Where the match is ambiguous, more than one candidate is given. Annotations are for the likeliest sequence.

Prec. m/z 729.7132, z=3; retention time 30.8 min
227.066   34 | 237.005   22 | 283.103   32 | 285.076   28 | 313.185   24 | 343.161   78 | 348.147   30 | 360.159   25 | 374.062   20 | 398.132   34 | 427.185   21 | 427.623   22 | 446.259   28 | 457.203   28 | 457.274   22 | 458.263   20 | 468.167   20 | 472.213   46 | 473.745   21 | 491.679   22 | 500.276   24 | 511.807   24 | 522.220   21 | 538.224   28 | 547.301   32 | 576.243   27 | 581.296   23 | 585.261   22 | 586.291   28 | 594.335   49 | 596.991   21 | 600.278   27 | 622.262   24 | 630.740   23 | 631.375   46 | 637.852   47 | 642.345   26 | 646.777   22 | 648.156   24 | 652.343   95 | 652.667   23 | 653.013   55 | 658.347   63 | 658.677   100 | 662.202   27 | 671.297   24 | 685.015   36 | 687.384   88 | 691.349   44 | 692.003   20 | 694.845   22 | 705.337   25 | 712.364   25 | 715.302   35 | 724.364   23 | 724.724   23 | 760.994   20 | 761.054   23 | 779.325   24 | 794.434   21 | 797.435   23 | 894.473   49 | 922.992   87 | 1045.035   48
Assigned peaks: 446.26 = y4; 631.38 = y6 +GK; 594.34 = y12²⁺; 637.85 = y13²⁺ +S; 687.38 = y14²⁺ +V; 894.47 = y19²⁺; 922.99 = y20²⁺ +G; 658.35 = y21³⁺ +Q; 343.16 = b3 +VDQ; 457.20 = b5 +GG; 715.30 = b8 +GSN; 500.28 = y10-H2O²⁺; 313.19 = internal-NVV; 658.68 = y21³⁺ 13C
Possible sequences:
- VDQGGGSNVVSGIGETVGKLGEK: highly likely
Elemental formula: C91H155N27O35 | Calculated monoisotopic mass: 2186.1179 Da | Matched intensity: 35% | Taxon: Cicer arietinum | Cleavage: one end was not made by the enzyme | Order not shown by the fragments: V1-D2, G6-N8, G12-V17, G18-K19, L20-K23

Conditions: Measurements were performed with timsTOF Pro as the instrument.